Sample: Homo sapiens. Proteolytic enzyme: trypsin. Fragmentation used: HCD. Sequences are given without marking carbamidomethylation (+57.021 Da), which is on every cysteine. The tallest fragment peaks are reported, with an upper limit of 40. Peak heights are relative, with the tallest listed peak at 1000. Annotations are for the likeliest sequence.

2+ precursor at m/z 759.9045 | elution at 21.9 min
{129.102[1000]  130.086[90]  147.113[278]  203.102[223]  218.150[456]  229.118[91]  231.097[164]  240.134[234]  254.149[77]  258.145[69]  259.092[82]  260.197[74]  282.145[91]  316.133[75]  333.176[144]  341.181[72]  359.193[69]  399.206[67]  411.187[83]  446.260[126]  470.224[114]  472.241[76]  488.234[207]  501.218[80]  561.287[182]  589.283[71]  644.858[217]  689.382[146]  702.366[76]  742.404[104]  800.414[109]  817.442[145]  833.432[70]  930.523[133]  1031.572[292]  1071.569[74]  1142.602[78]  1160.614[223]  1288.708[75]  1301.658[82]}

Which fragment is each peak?
y1-H2O 129.102 | y1-NH3 130.086 | y1 147.113 | a2 203.102 | y2 218.150 | int DL 229.118 | b2 231.097 | int EK-H2O 240.134 | int EK 258.145 | y3 333.176 | b3-H2O 341.181 | b3 359.193 | y4 446.260 | b4-H2O 470.224 | int ETIQ 472.241 | b4 488.234 | y5 561.287 | b5 589.283 | y11(2+) 644.858 | y6 689.382 | b6 702.366 | y7-NH3 800.414 | y7 817.442 | y8 930.523 | y9 1031.572 | y10-H2O 1142.602 | y10 1160.614 | y11 1288.708 | b11 1301.658

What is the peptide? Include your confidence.
1. TEKETIQKDLDAK (confidence 99%)